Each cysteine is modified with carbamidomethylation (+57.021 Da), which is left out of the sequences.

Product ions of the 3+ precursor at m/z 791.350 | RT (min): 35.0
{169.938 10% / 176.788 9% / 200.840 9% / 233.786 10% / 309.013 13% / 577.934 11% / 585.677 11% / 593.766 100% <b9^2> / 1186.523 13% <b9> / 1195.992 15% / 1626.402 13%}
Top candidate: QFEKLMMYDGESMDSYLER
Confidence in the match: 60%
Alternatives: none in contention
Neutral mass: 2371.028 Da

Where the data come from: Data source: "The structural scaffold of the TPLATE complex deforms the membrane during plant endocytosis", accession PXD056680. Material from Arabidopsis thaliana was analysed. Digestion of the proteins employed trypsin.